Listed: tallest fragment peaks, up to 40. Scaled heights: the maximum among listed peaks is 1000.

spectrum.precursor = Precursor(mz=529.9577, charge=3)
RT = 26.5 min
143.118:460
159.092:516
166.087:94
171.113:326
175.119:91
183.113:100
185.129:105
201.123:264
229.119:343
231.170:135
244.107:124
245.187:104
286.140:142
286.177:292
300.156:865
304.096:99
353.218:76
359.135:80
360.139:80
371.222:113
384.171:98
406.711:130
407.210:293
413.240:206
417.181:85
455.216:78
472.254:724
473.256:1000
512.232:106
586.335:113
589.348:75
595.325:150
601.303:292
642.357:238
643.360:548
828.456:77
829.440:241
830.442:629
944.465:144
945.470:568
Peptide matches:
#1 GLEVPQHLIPPEMK, 40%
#2 other, 60%
Neutral mass: 1586.851 Da
Ions assigned: 143.12: a2 | 171.11: b2 | 300.16: b3 | 473.26: y12 3+ | 589.35: int(PQHLI) | 595.33: y10 2+ | 601.30: y5

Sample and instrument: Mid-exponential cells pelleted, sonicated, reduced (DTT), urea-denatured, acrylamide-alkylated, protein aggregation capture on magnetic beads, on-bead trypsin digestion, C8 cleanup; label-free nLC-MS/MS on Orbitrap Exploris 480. Recorded for this sample: organism: Desulfofundulus kuznetsovii; strain: TPOSR; material: cells; genotype: wild type; treatment: electron donor: butanol; dose: 5 mM; medium: sulfate basal medium with cobalt and vitamin B12; time: mid-exponential phase; setting: 55 °C. Proteolytic enzyme: trypsin. The fragmentation method was HCD, and the measurements were made on Orbitrap Exploris 480.